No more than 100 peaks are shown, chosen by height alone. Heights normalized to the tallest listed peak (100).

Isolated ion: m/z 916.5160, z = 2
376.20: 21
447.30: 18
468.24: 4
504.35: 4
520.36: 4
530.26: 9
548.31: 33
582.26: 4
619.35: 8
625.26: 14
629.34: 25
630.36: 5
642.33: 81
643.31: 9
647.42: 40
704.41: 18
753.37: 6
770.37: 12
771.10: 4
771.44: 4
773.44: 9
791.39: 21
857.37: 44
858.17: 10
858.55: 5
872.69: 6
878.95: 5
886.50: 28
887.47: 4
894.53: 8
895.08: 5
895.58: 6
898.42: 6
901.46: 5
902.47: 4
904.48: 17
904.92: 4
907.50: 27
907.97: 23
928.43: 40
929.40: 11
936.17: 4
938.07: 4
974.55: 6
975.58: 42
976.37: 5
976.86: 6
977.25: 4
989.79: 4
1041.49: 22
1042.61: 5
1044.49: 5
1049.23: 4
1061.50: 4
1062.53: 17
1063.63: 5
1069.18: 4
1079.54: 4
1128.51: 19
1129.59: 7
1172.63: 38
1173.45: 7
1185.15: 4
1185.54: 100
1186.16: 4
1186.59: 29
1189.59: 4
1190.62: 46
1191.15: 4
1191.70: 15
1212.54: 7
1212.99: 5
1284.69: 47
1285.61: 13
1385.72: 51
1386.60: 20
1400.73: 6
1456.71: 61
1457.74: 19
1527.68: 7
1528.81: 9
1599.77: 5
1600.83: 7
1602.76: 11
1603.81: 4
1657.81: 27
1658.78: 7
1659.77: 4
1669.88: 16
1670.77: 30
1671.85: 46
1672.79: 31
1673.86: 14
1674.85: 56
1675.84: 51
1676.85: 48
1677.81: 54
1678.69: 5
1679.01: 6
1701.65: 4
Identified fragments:
- y5, 642.33
- y6, 770.37
- y7, 857.37
- y8, 928.43
- y9, 1041.49
- y10, 1128.51
- y11, 1185.54
- y12, 1284.69
- y13, 1385.72
- y14, 1456.71
- b1, 376.20
- b2, 447.30
- b3, 548.31
- b4, 647.42
- b5, 704.41
- b6, 791.39
- b7, 904.48
- b8, 975.58
- b9, 1062.53
- b10, 1190.62
- b12, 1400.73
- b13, 1528.81
- b14, 1657.81
- y5-NH3, 625.26
- y6-NH3, 753.37
- b3-H2O, 530.26
- b4-H2O, 629.34
- b6-H2O, 773.44
- b7-H2O, 886.50
- b9-H2O, 1044.49
- b10-H2O, 1172.63
- a3, 520.36
- a4, 619.35
- p-H2O^2, 907.50
- y5 13C, 643.31
- b7-H2O 13C, 887.47
- y8 13C, 929.40
- y9 13C, 1042.61
- b9 13C, 1063.63
- y10 13C, 1129.59
- b10-H2O 13C, 1173.45
- y12 13C, 1285.61
- y13 13C, 1386.60
- y14 13C, 1457.74
- b14 13C, 1658.78
First choice: (tmtpro)-AATVGSLASQPLQER
How sure: 99%
Modified residues: a TMTpro tag on the N-terminus
Molecular formula: C72[13C]7H135N21[15N]2O26
Calculated mass: 1831.0124 Da
Protein match: Apolipoprotein E (APOE, Q28502)
Residues: 191-205
Protein's organism: Macaca mulatta
Measured neutral mass: 1831.017 Da
Order not fixed by the main ion series: P11-L12

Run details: The sample derives from Macaca mulatta. Digestion enzyme: trypsin. Data acquired on Orbitrap Fusion. Fragment masses are of low resolution, good to about 0.5 m/z.